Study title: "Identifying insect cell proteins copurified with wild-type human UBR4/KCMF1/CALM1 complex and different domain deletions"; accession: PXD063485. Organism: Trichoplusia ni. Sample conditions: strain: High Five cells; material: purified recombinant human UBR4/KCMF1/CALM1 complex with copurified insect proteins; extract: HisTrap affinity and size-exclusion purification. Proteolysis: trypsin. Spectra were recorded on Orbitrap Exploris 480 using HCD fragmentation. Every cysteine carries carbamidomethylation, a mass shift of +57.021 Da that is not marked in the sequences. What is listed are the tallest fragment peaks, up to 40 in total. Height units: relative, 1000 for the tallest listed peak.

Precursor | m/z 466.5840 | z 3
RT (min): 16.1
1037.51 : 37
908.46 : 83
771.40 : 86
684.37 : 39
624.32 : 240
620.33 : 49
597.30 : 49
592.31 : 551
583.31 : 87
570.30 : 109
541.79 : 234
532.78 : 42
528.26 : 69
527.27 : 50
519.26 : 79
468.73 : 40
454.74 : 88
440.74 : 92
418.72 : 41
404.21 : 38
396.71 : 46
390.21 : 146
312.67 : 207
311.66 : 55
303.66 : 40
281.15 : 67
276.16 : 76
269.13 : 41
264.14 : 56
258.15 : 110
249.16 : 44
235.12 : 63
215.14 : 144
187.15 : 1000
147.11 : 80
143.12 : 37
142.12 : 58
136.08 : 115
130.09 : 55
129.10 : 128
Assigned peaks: 129.10 y1-H2O, 130.09 y1-NH3, 147.11 y1, 187.15 a2, 215.14 b2, 258.15 y2-H2O, 276.16 y2, 532.78 y9-H2O^2, 541.79 y9^2, 583.31 y10-H2O^2, 592.31 y10^2
Putative peptide: TITPVRTESHEK
ID confidence: very likely
Precursor mass error: -0.6 ppm
Matched intensity: 54%
Taxon: Trichoplusia ni
Neutral mass: 1396.730 Da
Order not fixed by the main ion series: T1-I2, P4-H10